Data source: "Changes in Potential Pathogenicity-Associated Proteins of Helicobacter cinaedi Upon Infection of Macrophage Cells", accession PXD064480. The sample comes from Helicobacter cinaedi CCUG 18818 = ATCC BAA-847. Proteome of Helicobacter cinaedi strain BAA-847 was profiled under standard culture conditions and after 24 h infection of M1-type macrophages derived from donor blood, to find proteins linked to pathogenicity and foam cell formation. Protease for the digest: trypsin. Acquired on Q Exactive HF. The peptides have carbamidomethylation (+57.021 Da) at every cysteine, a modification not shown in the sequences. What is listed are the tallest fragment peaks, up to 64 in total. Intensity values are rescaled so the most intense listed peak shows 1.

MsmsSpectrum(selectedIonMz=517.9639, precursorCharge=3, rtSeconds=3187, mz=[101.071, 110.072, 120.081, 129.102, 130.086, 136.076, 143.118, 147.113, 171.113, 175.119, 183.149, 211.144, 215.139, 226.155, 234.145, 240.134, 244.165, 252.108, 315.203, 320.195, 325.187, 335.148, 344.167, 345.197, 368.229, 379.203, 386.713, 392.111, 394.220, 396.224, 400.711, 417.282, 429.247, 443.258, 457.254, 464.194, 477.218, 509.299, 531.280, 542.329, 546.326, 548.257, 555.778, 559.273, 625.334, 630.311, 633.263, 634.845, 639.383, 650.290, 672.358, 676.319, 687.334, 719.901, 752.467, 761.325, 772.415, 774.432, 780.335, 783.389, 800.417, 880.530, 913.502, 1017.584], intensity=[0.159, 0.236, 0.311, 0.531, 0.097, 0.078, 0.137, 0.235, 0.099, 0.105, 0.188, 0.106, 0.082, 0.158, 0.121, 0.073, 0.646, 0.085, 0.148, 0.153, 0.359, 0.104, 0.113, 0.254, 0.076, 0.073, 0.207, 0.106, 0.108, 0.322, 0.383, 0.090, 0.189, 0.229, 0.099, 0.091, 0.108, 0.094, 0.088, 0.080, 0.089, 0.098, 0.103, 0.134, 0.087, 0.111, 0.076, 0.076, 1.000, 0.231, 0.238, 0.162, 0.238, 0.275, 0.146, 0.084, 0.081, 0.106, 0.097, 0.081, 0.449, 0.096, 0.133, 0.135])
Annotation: 147.113 y1 +K; 244.165 y2 +P; 315.203 y3 +A; 429.247 y4 +N; 542.329 y5 +I; 639.383 y6 +P; 320.195 y6++; 752.467 y7 +I; 880.530 y8 +Q; 1017.584 y9 +H; 509.299 y9++; 634.845 y11++ +NH; 719.901 y13++ +GI; 171.113 b2 +LG; 672.358 b6; 800.417 b7 +Q; 400.711 b7++; 913.502 b8 +I; 457.254 b8++; 129.102 y1-H2O; 130.086 y1-NH3; 226.155 y2-H2O; 783.389 b7-NH3; 143.118 a2; 183.149 internal-IP-CO; 211.144 internal-IP; 252.108 internal-NH; 325.187 internal-PIN; 396.224 internal-PINA; 101.071 imm. Q; 110.072 imm. H
Putative IDs: {"LGINHHQIPINAPK": "almost certain"}
Chemical formula: C70H114N22O18
Bonds covered: 12 of 13
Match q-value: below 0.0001
Source protein: Catalase (katA, A0AAI8ML34)
Residues: 345-358
Species: Helicobacter cinaedi